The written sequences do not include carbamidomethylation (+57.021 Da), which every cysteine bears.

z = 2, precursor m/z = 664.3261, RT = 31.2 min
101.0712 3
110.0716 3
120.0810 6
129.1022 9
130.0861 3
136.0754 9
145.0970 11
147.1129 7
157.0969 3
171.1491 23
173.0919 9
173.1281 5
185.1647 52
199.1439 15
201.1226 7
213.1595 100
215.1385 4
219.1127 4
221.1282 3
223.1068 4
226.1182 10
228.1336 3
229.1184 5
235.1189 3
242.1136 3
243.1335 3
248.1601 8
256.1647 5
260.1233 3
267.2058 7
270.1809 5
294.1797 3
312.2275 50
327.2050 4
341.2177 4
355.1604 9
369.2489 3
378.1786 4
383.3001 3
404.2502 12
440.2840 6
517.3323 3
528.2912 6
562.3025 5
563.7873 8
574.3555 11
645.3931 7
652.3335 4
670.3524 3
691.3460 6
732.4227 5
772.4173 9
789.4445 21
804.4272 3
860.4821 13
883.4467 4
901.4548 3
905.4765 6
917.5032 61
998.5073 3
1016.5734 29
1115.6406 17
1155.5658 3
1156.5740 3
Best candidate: TASYTIEALCAK - 0.90
Calculated monoisotopic mass: 1326.6490 Da; Mass error: -8.5 ppm; Matched intensity: 14%; Order not shown by the fragments: T1-A2, A8-L9, C10-A11
Annotated peaks:
ion	m/z
y1-H2O	129.1022
y1-NH3	130.0861
immonium Y	136.0754
a2	145.0970
y1	147.1129
b2	173.0919
y2-NH3	201.1226
b3-H2O	242.1136
b3	260.1233
y3	378.1786
y5	562.3025
y6	691.3460
y7	804.4272
y8	905.4765
y10	1155.5658
y10 M+1	1156.5740
Further peaks fit a co-eluting peptide: IVVVGAGSAGLGVTK [z=2] - b2 213.1595, y2 248.1601, b3 312.2275, y4 404.2502, y5 517.3323, y6 574.3555, y7 645.3931, y8 732.4227, y9 789.4445, y10 860.4821, y11 917.5032, y12 1016.5734, y13 1115.6406

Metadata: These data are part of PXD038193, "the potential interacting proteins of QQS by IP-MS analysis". This sample is of Arabidopsis thaliana origin. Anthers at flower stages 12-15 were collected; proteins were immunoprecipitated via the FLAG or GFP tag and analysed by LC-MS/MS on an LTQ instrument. Sample conditions: material: anthers; time: flower stage 12-15; genotype: wild type; extract: anti-FLAG immunoprecipitation. The digesting enzyme was trypsin. The fragmentation method was HCD, and the measurements were made on LTQ.